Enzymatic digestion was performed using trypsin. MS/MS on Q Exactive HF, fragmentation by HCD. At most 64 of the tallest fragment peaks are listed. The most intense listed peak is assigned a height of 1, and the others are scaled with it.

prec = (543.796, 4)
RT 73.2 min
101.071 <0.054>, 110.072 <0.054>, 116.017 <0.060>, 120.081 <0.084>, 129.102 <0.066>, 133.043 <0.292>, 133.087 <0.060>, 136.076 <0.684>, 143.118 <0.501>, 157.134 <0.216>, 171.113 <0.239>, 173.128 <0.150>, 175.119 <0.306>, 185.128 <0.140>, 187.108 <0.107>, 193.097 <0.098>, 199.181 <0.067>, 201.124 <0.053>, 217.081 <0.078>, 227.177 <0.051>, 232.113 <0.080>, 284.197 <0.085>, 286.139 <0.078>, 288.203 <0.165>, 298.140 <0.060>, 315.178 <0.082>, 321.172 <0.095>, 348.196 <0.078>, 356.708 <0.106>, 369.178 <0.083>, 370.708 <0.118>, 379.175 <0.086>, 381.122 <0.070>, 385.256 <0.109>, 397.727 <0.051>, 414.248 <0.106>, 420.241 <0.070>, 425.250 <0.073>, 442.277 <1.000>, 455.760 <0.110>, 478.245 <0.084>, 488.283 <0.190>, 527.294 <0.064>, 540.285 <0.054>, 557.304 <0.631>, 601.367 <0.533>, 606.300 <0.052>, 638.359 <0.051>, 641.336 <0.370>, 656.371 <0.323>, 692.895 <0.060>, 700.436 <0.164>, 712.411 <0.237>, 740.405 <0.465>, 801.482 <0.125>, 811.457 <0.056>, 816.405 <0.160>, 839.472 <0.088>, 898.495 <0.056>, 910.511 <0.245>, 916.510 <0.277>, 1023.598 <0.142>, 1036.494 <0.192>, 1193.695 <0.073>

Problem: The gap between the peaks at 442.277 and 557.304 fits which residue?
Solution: For a gap of 115.027, the match is aspartate (D), with residue mass 115.027.

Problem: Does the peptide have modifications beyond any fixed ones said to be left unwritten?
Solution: Yes. On the peptide: carbamidomethylation on C13.

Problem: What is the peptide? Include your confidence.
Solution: LRQENVVALLGYC(cam)VDGPLR, probability 99%

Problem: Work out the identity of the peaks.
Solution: 101.071 (imm Q) | 133.043 (imm C(cam)) | 136.076 (imm Y) | 143.118 (internal VA-CO) | 157.134 (internal AL-CO) | 171.113 (internal VA) | 175.119 (y1) | 185.128 (internal AL) | 199.181 (internal LL-CO) | 227.177 (internal LL) | 284.197 (internal VAL) | 288.203 (y2) | 321.172 (b5++) | 369.178 (internal VDGP) | 370.708 (b6++) | 381.122 (internal GYC(cam)) | 385.256 (y3) | 420.241 (b7++) | 425.250 (y4-NH3) | 442.277 (y4) | 455.760 (b8++) | 527.294 (b4) | 557.304 (y5) | 638.359 (y6-H2O) | 641.336 (b5) | 656.371 (y6) | 712.411 (a6) | 740.405 (b6) | 816.405 (y7) | 839.472 (b7) | 910.511 (b8) | 1023.598 (b9) | 1036.494 (y9) | 1193.695 (b11)

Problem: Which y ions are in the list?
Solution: y1, y2, y3, y4, y5, y6, y7 and y9.

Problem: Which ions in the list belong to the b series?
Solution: b4, b5, b6, b7, b8, b9 and b11.

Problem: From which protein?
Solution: Receptor-like cytoplasmic kinase 1 (CARK1, Q9LUT0), residues 119 to 137; the same sequence is also encoded elsewhere (other genes: 1).